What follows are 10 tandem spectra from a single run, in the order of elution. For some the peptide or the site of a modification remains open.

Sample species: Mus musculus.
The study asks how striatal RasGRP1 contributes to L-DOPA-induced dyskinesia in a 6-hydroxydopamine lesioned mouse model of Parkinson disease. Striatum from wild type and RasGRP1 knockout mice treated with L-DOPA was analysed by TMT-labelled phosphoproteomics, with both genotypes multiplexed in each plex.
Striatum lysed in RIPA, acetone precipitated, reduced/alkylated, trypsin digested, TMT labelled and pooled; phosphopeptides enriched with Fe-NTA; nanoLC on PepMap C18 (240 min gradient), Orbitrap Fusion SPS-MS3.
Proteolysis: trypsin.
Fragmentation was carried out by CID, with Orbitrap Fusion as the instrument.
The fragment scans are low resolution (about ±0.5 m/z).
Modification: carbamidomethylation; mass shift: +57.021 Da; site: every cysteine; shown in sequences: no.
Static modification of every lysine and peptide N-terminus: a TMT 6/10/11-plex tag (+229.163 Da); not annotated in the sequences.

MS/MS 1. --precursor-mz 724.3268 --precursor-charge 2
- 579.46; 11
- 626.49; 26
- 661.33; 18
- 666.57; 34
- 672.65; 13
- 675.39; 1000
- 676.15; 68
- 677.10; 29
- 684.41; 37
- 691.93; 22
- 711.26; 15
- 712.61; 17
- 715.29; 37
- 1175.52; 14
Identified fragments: b4 = 666.57, y6-H3PO4 = 684.41, b9-H3PO4 = 1175.52, parent-H3PO4(2+) = 675.39, parent-H2O(2+) = 715.29
Sequence: HANNTAS[Phospho]MHR - unlikely, 35%; else HANNT[Phospho]ASMHR - unlikely, 25%

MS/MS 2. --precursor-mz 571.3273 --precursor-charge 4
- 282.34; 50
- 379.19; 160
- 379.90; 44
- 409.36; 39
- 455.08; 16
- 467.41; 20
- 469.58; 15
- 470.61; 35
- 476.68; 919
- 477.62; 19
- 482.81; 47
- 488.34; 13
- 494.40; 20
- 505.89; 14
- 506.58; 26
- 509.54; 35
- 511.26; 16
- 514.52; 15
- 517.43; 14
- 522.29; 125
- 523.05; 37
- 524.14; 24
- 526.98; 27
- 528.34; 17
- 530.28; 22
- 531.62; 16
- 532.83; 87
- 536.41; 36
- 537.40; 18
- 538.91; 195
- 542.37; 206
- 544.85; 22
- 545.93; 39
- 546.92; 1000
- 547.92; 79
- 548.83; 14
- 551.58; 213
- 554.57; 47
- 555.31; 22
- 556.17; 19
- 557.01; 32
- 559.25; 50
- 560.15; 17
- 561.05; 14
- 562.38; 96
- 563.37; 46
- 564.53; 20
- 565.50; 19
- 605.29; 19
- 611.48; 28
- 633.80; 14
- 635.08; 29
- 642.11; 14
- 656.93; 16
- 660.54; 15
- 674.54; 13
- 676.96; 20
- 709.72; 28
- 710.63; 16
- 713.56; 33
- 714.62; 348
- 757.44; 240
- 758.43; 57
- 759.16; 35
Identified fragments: y7 = 757.44, y7(2+) = 379.19, b7-H3PO4(2+) = 714.62, b7-H3PO4(3+) = 476.68, parent-H3PO4(4+) = 546.92, y7 13C = 758.43
Sequence: TEKPSKS[Phospho]PPPPPPR - likely, 80%; else TEKPS[Phospho]KSPPPPPPR - unlikely, 10%

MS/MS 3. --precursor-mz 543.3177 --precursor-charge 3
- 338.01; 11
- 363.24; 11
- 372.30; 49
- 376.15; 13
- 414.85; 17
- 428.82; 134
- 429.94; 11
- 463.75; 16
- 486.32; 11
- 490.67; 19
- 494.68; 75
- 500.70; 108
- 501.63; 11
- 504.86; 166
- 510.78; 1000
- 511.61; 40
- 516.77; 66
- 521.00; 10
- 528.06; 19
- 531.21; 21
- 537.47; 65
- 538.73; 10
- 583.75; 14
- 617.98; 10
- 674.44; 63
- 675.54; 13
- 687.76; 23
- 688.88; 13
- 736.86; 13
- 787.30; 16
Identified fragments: y4 = 674.44, b3-H3PO4(2+) = 372.30, b4-H3PO4(2+) or y6-H2O(2+) = 428.82, parent-H3PO4(3+) = 510.78, parent-H2O(3+) = 537.47, y4 13C = 675.54
Sequence: KS[Phospho]SLPNSK - likely, 80%; else KSS[Phospho]LPNSK - unlikely, 20%

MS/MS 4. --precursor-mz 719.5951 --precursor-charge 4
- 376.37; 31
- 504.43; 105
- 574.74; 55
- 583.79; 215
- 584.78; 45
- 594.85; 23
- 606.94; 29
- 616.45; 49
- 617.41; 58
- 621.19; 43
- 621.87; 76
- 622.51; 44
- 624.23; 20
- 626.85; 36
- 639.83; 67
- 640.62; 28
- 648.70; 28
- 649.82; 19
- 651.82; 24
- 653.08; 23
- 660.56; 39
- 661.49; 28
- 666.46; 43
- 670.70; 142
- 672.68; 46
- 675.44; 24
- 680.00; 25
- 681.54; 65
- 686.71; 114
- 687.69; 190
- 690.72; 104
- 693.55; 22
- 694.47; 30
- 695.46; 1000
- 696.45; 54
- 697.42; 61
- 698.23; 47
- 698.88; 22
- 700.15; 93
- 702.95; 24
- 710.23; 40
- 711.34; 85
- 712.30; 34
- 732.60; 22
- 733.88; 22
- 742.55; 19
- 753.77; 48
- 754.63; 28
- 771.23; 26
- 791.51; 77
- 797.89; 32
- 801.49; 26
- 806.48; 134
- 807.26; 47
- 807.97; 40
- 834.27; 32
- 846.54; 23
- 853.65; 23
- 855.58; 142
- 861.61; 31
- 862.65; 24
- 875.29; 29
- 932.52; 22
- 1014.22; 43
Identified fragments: y1 +K = 376.37, y2 +Q = 504.43, y3 +L = 617.41, y5 +ED = 861.61, y6 +A = 932.52, y8(2+) +PH = 583.79, b13(2+) = 855.58, b13-H3PO4(2+) or y19(3+) = 806.48, parent-H3PO4(4+) = 695.46
Sequence: TQSS[Phospho]GQDGRPQEEPHAEDLQK - possible, 40%; else TQS[Phospho]SGQDGRPQEEPHAEDLQK - unlikely, 35%; else T[Phospho]QSSGQDGRPQEEPHAEDLQK - unlikely, 25%

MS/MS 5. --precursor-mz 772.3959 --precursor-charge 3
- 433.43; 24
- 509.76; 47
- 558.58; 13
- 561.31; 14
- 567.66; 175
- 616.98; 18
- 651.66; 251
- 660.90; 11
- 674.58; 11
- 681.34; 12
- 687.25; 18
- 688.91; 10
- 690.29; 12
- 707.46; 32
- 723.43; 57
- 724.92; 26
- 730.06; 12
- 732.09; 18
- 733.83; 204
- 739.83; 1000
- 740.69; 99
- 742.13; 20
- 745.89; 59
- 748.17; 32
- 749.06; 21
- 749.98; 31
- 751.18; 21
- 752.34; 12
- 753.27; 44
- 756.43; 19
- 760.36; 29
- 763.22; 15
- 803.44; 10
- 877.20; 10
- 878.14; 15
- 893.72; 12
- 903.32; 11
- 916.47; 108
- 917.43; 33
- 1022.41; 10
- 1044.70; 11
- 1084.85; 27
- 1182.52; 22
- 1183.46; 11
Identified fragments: y2 +GK = 433.43, y6 = 916.47, y8 +VS[Phospho] = 1182.52, b6(2+) = 509.76, b7(2+) +D = 567.66, b9-H3PO4(2+) = 651.66, parent-H3PO4(3+) = 739.83, y6 13C = 917.43, y8 13C = 1183.46
Sequence: TSGAKDDVS[Phospho]PEEQGK - confident, 99%

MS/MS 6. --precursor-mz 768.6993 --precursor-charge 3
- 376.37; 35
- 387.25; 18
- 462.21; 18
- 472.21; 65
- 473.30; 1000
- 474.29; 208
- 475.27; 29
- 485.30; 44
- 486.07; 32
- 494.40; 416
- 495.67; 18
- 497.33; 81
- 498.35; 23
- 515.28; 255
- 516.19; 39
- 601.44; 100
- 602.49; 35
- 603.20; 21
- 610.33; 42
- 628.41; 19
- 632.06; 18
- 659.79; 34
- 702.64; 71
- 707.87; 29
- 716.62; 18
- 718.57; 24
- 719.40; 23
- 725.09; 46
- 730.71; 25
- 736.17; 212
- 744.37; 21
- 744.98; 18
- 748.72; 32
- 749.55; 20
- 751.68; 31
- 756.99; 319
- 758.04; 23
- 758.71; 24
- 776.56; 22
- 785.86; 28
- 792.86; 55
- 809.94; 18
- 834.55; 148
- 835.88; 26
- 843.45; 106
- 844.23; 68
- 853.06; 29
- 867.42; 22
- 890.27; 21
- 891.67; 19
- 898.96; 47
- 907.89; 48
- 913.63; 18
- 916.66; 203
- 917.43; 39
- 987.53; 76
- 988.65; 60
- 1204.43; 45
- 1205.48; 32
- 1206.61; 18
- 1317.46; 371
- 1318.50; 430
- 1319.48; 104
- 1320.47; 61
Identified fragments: y1 +K = 376.37, y2 +P = 473.30, y3 +Q = 601.44, y7(2+) = 494.40, b8 = 1204.43, b9 +L = 1317.46, b10(2+) +P = 707.87, b14(2+) = 916.66, b9-H3PO4(2+) = 610.33, b12-H2O(2+) = 792.86, b13-H2O(2+) = 843.45, b14-H3PO4(2+) = 867.42, parent-H3PO4(3+) = 736.17, y2 13C = 474.29, y3 13C = 602.49, b8 13C = 1205.48
Sequence: TQSSS[Phospho]CEDLPSTTQPK - unlikely, 35%; else TQSS[Phospho]SCEDLPSTTQPK - unlikely, 30%; else TQS[Phospho]SSCEDLPSTTQPK - unlikely, 20%; else T[Phospho]QSSSCEDLPSTTQPK - unlikely, 5%

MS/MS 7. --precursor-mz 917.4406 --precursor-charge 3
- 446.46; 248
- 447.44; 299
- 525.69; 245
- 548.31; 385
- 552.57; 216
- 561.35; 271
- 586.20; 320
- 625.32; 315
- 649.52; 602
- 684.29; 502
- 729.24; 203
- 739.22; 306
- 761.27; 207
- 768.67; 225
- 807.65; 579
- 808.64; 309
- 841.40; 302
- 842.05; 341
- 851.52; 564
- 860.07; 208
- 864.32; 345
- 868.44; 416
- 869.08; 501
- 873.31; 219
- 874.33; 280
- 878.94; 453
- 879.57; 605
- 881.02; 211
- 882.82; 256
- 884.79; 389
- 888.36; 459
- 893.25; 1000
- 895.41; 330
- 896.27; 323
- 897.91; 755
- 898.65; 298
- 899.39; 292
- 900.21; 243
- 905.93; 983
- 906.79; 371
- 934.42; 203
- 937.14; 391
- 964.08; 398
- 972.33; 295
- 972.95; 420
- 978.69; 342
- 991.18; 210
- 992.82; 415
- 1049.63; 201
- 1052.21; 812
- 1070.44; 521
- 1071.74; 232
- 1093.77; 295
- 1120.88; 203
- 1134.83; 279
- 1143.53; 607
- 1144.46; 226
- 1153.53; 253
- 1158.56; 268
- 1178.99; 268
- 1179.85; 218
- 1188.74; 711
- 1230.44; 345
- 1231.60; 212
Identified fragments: y2 +AK = 447.44, y3 +T = 548.31, y4 +T = 649.52, y6 +GT = 807.65, y9 +GGA = 992.82, y10 +G = 1049.63, y11 +A = 1120.88, y12(2+) +Q = 625.32, y15(2+) +GSQ = 761.27, y16(2+) +C = 841.40, y17(2+) +I = 897.91, b4 = 684.29, b8 = 1070.44, b9 +C = 1230.44, b14(2+) = 851.52, b17(2+) +GGG = 937.14, b16-H2O(2+) = 899.39, parent-H3PO4(3+) = 884.79, y6 13C = 808.64, b9 13C = 1231.60
Sequence: SS[Phospho]SISGEICGSQQAGGGAGTTTAK - unlikely, 30%; else SSS[Phospho]ISGEICGSQQAGGGAGTTTAK - unlikely, 30%; else SSSIS[Phospho]GEICGSQQAGGGAGTTTAK - unlikely, 20%; else S[Phospho]SSISGEICGSQQAGGGAGTTTAK - unlikely, 15%

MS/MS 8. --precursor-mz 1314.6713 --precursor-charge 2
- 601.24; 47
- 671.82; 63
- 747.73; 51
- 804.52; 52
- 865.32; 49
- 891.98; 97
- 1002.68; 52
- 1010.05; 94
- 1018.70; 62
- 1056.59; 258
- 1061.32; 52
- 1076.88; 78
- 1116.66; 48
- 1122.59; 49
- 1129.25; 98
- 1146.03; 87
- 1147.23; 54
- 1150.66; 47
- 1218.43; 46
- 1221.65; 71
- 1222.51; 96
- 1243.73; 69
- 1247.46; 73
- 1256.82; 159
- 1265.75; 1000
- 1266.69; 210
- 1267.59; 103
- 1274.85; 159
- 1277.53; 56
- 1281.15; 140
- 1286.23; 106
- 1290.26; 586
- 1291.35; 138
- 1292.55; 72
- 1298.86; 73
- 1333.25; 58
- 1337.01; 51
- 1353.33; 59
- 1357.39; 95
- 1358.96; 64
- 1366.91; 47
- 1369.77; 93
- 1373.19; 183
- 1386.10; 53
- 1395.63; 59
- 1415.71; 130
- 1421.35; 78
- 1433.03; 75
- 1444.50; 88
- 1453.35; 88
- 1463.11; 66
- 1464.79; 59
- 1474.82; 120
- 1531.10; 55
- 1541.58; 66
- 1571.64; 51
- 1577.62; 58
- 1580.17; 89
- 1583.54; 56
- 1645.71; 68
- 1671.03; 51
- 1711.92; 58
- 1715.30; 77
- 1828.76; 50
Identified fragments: y8 = 1056.59, b6 = 804.52, b11 = 1221.65, y10-H3PO4 = 1222.51, b10-H2O = 1116.66, b14-H3PO4 = 1474.82, b15-H3PO4 = 1571.64, b16-H3PO4 = 1671.03, parent-H3PO4(2+) = 1265.75
Sequence: SAFTPATATGSSPS[Phospho]PVLGQGEK - likely, 75%; else SAFTPATATGSS[Phospho]PSPVLGQGEK - unlikely, 15%

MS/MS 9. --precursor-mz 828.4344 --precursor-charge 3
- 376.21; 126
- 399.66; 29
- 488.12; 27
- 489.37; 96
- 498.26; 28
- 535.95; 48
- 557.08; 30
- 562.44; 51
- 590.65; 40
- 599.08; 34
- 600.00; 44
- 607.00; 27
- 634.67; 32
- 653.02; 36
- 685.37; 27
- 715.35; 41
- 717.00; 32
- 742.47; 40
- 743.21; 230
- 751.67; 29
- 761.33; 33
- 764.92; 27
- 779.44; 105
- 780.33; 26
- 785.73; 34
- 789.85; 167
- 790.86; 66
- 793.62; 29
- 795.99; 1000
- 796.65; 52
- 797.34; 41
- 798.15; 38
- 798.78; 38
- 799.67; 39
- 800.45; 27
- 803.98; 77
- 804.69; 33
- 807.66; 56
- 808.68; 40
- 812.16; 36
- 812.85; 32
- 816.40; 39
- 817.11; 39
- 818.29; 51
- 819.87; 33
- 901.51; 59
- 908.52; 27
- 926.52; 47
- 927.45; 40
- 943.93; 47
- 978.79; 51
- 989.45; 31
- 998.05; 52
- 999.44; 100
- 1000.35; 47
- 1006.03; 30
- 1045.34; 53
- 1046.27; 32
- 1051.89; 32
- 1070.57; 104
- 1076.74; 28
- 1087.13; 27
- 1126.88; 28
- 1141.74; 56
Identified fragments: y1 +K = 376.21, y2 +L = 489.37, y7 = 999.44, y8 +A = 1070.57, y13(2+) = 779.44, b5 = 685.37, b7 +LQ = 926.52, b13(2+) = 743.21, y7-H3PO4 = 901.51, b7-H2O = 908.52, parent-H3PO4(3+) = 795.99, y7 13C = 1000.35
Sequence: AAAELLQSQGSQAGGS[Phospho]QTLK - likely, 70%; else AAAELLQSQGSQAGGSQT[Phospho]LK - unlikely, 25%

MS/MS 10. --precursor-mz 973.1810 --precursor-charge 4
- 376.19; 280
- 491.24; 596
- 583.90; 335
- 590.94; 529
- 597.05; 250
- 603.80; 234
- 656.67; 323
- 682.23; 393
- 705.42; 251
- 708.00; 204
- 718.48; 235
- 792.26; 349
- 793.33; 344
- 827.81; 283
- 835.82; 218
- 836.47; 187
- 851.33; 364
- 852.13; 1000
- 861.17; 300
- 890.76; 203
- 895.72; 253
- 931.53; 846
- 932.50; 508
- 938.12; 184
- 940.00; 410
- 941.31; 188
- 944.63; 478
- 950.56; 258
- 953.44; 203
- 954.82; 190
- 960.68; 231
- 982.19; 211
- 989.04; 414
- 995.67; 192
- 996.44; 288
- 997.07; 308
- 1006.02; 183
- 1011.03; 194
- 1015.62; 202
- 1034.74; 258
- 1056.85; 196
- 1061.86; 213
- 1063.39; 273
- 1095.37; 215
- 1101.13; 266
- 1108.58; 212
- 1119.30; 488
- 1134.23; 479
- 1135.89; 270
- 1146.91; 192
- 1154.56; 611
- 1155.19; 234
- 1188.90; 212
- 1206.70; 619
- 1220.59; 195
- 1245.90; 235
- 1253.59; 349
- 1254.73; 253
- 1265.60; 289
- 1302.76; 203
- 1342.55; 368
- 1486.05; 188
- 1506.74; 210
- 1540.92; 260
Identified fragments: y1 +K = 376.19, y2 +D = 491.24, y4 +DV = 705.42, y5 +S = 792.26, y9 = 1206.70, y9(2+) = 603.80, y10(2+) +R = 682.23, y14(2+) = 931.53, y15(2+) +E = 996.44, y16(2+) +M = 1061.86, y17(2+) +D = 1119.30, y18(2+) +A = 1154.56, y23(3+) = 954.82, b4 = 656.67, b9 = 1253.59, b15(2+) = 950.56, b17(2+) +EC = 1095.37, b16-H2O(2+) = 1006.02, b25-H2O(2+) = 1540.92, b21(2+) or b22-H3PO4(2+) = 1342.55, b9 13C = 1254.73
Sequence: VPTEEEDGS[Phospho]SLEADMECPNQRPTESSDVDK - unlikely, 35%; else VPT[Phospho]EEEDGSSLEADMECPNQRPTESSDVDK - unlikely, 35%; else VPTEEEDGSS[Phospho]LEADMECPNQRPTESSDVDK - unlikely, 30%